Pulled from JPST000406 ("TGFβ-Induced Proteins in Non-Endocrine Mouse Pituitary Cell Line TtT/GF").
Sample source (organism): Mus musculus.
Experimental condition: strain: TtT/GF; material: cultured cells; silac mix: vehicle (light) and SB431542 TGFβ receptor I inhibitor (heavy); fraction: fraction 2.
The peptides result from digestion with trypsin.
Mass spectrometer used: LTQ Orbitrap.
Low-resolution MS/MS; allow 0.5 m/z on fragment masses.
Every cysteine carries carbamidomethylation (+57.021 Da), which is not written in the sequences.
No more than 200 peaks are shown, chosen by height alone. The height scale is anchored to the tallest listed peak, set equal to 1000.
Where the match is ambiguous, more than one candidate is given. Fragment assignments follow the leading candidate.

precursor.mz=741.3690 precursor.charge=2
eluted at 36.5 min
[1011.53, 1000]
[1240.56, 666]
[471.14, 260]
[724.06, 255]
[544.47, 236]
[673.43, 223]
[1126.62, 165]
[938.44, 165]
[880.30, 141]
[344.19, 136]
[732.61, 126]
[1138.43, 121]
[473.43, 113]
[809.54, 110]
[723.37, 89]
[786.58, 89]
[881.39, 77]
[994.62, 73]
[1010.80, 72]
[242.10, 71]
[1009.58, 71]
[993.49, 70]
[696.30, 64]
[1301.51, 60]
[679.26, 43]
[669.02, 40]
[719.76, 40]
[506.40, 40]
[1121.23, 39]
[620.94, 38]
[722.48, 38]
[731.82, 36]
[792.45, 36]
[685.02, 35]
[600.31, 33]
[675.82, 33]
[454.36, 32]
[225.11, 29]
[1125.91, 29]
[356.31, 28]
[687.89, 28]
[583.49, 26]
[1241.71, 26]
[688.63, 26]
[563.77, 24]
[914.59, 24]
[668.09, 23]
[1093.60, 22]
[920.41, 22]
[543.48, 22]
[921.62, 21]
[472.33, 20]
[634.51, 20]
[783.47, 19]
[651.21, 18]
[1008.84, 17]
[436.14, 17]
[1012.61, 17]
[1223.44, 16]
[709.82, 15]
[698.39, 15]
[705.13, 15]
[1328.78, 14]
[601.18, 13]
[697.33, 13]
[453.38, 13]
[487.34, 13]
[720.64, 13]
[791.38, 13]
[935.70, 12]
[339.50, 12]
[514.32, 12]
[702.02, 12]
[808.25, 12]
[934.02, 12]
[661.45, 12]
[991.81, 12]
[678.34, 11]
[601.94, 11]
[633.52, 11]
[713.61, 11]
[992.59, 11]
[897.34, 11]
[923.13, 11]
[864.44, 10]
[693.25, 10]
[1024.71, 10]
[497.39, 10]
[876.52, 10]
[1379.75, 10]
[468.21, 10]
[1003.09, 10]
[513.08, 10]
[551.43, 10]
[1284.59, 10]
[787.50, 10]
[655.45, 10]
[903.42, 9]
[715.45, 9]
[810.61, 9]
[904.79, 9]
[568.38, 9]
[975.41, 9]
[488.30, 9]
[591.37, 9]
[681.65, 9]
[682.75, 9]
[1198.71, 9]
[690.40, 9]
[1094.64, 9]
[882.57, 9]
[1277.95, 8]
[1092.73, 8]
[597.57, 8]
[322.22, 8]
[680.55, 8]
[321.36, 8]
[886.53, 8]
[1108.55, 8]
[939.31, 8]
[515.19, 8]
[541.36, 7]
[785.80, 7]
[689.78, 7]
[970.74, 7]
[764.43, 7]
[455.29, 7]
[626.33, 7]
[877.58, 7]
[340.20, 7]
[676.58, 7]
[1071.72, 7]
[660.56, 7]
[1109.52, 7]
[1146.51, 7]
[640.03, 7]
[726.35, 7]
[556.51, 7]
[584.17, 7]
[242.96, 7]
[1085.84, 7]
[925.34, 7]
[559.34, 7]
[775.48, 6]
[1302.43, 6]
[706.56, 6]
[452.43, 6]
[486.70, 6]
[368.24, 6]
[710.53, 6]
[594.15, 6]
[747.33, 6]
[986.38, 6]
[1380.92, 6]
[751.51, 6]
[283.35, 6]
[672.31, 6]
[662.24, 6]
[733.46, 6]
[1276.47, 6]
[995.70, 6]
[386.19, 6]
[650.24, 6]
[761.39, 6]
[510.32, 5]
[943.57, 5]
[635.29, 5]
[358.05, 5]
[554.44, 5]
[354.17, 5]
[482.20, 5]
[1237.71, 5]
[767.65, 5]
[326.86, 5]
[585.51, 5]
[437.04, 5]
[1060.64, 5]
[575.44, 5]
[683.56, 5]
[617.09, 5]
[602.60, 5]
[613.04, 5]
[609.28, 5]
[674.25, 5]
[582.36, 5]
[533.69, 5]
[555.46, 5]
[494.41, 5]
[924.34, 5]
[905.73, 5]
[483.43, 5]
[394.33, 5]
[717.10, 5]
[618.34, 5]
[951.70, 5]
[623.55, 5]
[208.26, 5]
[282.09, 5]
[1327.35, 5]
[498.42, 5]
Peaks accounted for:
ion	m/z
y8	1011.53
y10	1240.56
b4	471.14
y4	544.47
y5	673.43
y9	1126.62
b8	938.44
y2	344.19
parent-18(2+)	732.61
b10	1138.43
y3	473.43
b7	809.54
y6	786.58
y8-17	994.62
b2	242.10
b9	1009.58
y8-18	993.49
b6	696.30
b11	1301.51
b6-17	679.26
y8(2+)	506.40
y10(2+)	620.94
b7-17	792.45
y11(2+)	685.02
b4-17	454.36
b2-17	225.11
b3	356.31
y10 iso1	1241.71
y9(2+)	563.77
y7	914.59
b8-18	920.41
b4 iso1	472.33
y8 iso1	1012.61
b6 iso1	697.33
y6 iso1	787.50
b7 iso1	810.61
b8 iso1	939.31
b4-17 iso1	455.29
b11 iso1	1302.43
y8-17 iso1	995.70
y5 iso1	674.25
Peptide call: LQNDPQLEAEYR[Label:13C(6)]
Chance of being right: 0.99
PTMs: a heavy SILAC label on R12 | Elemental formula: C57[13C]6H98N18O23 | Precursor error: -1.3 ppm | From protein: Periplakin (Ppl, Q9R269) | Position in protein: 1058-1069